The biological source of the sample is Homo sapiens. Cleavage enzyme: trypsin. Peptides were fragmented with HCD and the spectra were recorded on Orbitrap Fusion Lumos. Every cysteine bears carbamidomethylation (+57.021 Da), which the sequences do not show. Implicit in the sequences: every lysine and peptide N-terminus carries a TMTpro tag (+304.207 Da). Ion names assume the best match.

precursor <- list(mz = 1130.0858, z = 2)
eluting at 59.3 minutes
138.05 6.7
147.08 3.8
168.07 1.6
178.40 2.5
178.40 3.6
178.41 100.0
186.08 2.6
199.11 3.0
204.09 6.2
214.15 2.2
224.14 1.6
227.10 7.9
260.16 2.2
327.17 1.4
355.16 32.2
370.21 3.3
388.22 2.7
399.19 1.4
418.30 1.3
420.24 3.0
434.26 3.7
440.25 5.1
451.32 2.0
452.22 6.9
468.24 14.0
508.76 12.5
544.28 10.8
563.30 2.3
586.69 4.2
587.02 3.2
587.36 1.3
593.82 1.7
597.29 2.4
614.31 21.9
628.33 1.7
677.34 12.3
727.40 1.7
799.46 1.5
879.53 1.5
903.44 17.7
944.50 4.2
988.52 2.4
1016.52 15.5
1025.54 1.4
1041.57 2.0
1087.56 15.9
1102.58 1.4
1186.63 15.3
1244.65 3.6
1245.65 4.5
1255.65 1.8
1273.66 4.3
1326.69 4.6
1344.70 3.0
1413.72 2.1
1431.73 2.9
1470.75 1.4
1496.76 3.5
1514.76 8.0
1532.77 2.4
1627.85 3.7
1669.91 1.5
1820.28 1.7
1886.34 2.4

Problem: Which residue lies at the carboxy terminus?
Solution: It is glutamine (Q).

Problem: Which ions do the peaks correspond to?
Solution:
- 147.08: y1
- 260.16: y2
- 355.16: internal-PEQ
- 370.21: y3-H2O
- 388.22: y3
- 434.26: b1
- 468.24: internal-IPEQ
- 563.30: b2
- 597.29: y5-NH3
- 614.31: y5
- 677.34: b3
- 727.40: y6
- 903.44: b5
- 988.52: a6
- 1016.52: b6
- 1087.56: b7
- 1186.63: b8
- 1255.65: b9-H2O
- 1273.66: b9
- 1326.69: b10-H2O
- 1344.70: b10
- 1413.72: b11-H2O
- 1431.73: b11
- 1514.76: b12-H2O
- 1532.77: b12
- 1627.85: b13-H2O

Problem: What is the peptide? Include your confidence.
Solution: EENPEIAVSASTIPEQIQ, probability 0.99

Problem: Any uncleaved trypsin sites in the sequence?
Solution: Zero.

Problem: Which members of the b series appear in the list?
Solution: b1, b2, b3, b5, b6, b7, b8, b9, b10, b11 and b12.

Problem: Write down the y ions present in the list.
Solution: y1, y2, y3, y5 and y6.